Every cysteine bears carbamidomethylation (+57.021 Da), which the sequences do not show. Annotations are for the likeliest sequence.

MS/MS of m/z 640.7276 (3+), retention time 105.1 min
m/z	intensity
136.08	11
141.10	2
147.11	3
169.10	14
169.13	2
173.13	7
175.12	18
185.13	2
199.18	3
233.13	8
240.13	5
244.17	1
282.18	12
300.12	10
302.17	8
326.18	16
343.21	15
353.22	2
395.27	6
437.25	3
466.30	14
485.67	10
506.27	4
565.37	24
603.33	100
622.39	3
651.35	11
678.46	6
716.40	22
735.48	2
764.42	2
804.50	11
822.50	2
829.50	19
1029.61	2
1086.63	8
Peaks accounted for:
175.12: y1 +R
343.21: y3 +PA
506.27: y4 +Y
603.33: y5 +P
302.17: y5^2
716.40: y6 +L
829.50: y7 +L
1029.61: y9 +SI
1086.63: y10 +G
622.39: b7
326.18: y3-NH3
141.10: internal-PA-CO
169.10: internal-PA
185.13: internal-AI
282.18: internal-PAI
395.27: internal-PAII
466.30: internal-PAIIA
565.37: internal-PAIIAV
136.08: imm. Y
Leading candidate: GVPAIIAVLGSILLPYPAR
Estimated confidence: secure, 98%
Other candidates: nothing close
Elemental formula: C92H154N22O22
Calculated monoisotopic mass: 1919.1608 Da
Bond coverage: 9 of 18
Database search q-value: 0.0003

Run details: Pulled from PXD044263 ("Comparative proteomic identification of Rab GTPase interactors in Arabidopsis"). The specimen is from Arabidopsis thaliana. Recorded for this sample: strain: Col-0; material: roots; treatment: naphthyl acetic acid; dose: 5 µM; time: 3 days after treatment (17 days growth); medium: 0.3x Murashige and Skoog, 1% sucrose, liquid; extract: anti-GFP co-immunoprecipitation of crosslinked microsomes. The protein sample was treated with trypsin for digestion. Instrument = Q Exactive.